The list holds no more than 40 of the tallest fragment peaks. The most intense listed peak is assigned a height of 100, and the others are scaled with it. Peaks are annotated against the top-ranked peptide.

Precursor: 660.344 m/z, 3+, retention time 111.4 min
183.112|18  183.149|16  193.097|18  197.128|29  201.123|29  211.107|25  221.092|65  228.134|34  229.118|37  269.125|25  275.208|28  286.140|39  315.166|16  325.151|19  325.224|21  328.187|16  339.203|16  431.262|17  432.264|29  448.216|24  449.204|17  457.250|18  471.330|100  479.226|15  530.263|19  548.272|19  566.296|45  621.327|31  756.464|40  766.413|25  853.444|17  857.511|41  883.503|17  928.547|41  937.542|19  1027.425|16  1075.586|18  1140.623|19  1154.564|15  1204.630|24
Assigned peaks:
* 275.208 = y2 +KK
* 471.330 = y4 +PV
* 756.464 = y7 +GID
* 857.511 = y8 +T
* 928.547 = y9 +A
* 1075.586 = y10 +M(+15.99)
* 1204.630 = y11 +E
* 221.092 = b2 +YG
* 449.204 = b4 +VE
* 548.272 = b5 +V
* 1140.623 = y11-64
* 530.263 = b5-18
* 193.097 = a2
* 286.140 = GVE internal
* 325.224 = PVK internal
* 328.187 = VEV internal
Peptide matches:
* YGVEVVQEM(+15.99)ATGIDPVKK (confidence 0.99)
Modified residues: oxidation on M9 | Theoretical neutral mass: 1978.0081 Da | Bonds covered: 10 of 17 | Source protein: Sulfide dehydrogenase, flavoprotein subunit (fccB-1, Q8KDN1) | Neutral mass: 1978.010 Da | Residues whose order the peaks leave open: Y1-G2, V3-E4, V6-Q7, G12-D14, P15-V16

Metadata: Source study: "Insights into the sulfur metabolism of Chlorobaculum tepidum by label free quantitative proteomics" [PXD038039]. Species of origin: Chlorobaculum tepidum TLS. The sample: material: whole cell lysate; time: 20 hours post incubation. The protease here was trypsin. Precursors were fragmented using HCD.